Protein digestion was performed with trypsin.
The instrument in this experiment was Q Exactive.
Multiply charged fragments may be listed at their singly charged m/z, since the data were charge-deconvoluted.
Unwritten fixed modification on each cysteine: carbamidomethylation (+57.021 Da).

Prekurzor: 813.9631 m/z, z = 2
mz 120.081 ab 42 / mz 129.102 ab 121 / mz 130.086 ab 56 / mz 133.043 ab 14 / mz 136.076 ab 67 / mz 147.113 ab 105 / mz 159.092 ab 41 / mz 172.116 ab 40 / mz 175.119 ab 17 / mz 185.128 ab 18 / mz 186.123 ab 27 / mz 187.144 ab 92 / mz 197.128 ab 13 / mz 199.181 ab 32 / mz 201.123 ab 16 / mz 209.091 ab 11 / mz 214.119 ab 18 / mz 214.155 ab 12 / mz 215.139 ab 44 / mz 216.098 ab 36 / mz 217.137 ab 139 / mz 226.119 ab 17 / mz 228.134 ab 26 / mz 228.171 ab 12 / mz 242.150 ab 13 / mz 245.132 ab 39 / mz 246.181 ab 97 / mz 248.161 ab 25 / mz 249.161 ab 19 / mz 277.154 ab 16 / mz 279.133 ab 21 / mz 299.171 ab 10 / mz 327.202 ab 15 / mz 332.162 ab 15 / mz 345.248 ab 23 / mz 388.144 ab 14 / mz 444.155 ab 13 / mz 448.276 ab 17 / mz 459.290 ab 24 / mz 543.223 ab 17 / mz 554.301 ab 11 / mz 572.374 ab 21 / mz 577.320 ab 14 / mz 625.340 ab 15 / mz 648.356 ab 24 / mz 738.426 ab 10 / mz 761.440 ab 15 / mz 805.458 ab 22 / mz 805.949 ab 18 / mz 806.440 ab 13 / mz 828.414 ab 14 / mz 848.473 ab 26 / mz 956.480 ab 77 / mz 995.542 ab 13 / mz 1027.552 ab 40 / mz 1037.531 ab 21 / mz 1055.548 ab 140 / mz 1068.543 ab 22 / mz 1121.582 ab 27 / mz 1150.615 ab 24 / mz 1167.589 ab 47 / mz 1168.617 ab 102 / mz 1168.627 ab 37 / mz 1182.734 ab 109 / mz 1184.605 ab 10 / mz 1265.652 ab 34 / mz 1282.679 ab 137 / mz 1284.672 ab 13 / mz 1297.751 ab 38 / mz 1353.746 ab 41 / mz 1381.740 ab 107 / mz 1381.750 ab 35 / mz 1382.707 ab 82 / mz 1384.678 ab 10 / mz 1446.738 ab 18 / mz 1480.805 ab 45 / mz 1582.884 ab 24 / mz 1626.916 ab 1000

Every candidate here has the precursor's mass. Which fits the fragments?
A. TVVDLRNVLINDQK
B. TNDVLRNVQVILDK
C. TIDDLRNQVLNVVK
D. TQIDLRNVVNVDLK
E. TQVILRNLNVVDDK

C; TIDDLRNQVLNVVK. How many b and y ions match? 3 for A, 3 for B, 15 for C, 3 for D and 2 for E.

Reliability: very high
Fragment matches: 129.102: y1-H2O; 130.086: y1-NH3; 147.113: y1; 187.144: a2; 197.128: b2-H2O; 215.139: b2; 228.171: y2-H2O; 246.181: y2; 327.202: internal-VLN; 345.248: y3; 459.290: y4; 572.374: y5; 805.458: precursor-NH3^2; 828.414: b7; 956.480: b8; 1027.552: a9; 1037.531: b9-H2O; 1055.548: b9; 1150.615: b10-H2O; 1168.627: b10; 1182.734: y10; 1265.652: b11-NH3; 1282.679: b11; 1297.751: y11; 1353.746: a12; 1381.740: b12; 1480.805: b13; 1626.916: precursor